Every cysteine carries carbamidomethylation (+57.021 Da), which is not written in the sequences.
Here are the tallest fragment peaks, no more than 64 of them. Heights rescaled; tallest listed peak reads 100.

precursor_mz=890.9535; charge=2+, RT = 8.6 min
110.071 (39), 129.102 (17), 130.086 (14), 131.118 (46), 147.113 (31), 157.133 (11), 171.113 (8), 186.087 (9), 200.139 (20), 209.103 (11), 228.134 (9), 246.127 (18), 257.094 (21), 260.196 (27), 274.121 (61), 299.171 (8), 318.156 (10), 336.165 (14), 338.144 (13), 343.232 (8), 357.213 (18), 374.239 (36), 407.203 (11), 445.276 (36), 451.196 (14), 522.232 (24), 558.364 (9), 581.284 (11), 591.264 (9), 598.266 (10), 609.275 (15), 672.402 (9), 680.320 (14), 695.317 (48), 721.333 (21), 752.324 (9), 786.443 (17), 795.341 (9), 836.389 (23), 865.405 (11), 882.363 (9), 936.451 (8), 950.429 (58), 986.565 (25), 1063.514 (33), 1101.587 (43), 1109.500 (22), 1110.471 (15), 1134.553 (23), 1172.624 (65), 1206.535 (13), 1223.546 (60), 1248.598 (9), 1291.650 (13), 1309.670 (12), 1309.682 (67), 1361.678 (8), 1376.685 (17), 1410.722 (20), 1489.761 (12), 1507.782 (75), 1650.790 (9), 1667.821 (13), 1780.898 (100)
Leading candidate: LCPTHADSLNNLANIK
Certainty: firm, 99%
PTMs: only the fixed ones
Chemical formula: C75H125N23O25S
Error: -0.7 ppm
Intensity explained: 69%
Bonds covered: 14 of 15
Neutral mass: 1779.892 Da
Order not fixed by the main ion series: S8-L9
Fragment matches: 110.071 (imm. H) | 129.102 (y1-H2O) | 130.086 (y1-NH3) | 147.113 (y1) | 186.087 (AN internal) | 200.139 (LN-CO internal) | 209.103 (HA internal) | 228.134 (LN internal) | 246.127 (a2) | 260.196 (y2) | 274.121 (b2) | 299.171 (NLA internal) | 318.156 (PTH-H2O internal) | 336.165 (PTH internal) | 357.213 (y3-NH3) | 374.239 (y3) | 407.203 (PTHA internal) | 445.276 (y4) | 522.232 (PTHAD internal) | 558.364 (y5) | 581.284 (a5) | 591.264 (b5-H2O) | 609.275 (b5) | 672.402 (y6) | 680.320 (b6) | 786.443 (y7) | 795.341 (b7) | 986.565 (y9) | 1101.587 (y10) | 1109.500 (b10) | 1172.624 (y11) | 1223.546 (b11) | 1309.682 (y12) | 1410.722 (y13) | 1489.761 (y14-H2O) | 1507.782 (y14) | 1650.790 (y15-NH3) | 1667.821 (y15) | 1780.898 (parent)

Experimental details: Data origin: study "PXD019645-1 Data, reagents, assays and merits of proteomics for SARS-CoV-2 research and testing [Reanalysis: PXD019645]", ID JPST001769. Peptides were generated by digestion with trypsin. Instrument | Orbitrap Fusion Lumos.